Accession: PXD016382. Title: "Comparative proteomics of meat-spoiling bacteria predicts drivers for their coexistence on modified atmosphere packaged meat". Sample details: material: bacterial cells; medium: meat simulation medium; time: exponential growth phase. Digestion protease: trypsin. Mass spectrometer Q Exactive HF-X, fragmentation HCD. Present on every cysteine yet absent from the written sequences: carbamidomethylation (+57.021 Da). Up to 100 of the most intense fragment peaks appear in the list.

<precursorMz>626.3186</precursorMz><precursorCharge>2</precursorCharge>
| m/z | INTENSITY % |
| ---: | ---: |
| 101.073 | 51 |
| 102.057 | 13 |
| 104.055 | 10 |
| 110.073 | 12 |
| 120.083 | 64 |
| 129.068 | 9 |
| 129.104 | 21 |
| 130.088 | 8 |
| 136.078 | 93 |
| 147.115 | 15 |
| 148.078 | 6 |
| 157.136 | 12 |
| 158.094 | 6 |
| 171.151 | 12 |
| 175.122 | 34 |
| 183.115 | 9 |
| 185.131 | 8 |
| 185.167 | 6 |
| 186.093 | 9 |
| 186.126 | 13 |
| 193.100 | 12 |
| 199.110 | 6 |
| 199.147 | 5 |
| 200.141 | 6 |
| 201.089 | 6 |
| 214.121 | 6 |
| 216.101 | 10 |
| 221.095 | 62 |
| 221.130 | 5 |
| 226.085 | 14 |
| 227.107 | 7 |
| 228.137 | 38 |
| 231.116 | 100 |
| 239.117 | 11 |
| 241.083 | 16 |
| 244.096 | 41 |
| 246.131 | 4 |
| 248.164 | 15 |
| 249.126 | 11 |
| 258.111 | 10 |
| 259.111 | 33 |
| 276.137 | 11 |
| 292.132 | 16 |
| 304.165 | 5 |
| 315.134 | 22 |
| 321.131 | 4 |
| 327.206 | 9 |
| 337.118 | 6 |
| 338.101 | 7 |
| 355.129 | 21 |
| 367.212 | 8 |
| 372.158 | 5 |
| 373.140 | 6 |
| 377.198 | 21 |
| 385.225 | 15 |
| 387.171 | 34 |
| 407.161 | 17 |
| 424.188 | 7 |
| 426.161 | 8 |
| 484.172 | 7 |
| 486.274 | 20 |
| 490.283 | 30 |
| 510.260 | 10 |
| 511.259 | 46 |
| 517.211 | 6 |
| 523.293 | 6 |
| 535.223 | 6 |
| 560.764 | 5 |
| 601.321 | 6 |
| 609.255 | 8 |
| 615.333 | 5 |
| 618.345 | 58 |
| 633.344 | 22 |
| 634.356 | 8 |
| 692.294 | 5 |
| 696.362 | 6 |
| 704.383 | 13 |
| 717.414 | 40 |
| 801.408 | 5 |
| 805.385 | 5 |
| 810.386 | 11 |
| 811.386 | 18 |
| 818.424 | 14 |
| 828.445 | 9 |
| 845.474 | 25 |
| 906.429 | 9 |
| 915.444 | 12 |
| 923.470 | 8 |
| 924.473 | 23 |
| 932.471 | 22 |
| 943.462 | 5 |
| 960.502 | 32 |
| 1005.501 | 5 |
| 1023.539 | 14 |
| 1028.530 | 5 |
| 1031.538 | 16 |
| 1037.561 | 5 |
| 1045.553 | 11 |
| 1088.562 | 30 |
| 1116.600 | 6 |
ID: YGADQVQLW(ox)R
Confidence: 90%
PTMs: oxidation on W9
Formula: C56H82N16O17
Monoisotopic mass: 1250.6044 Da
Intensity explained: 39%
Measured neutral mass: 1250.623 Da
Peak identities: 101.07 = immonium Q, 136.08 = immonium Y, 158.09 = y1-NH3, 175.12 = y1, 193.10 = a2, 221.10 = b2, 244.10 = internal GAD, 292.13 = b3, 315.13 = internal ADQ, 372.16 = internal GADQ, 377.20 = y2, 407.16 = b4, 490.28 = y3, 517.21 = b5-H2O, 535.22 = b5, 601.32 = y4-NH3, 618.35 = y4, 717.41 = y5, 828.45 = y6-NH3, 845.47 = y6, 960.50 = y7, 1031.54 = y8, 1088.56 = y9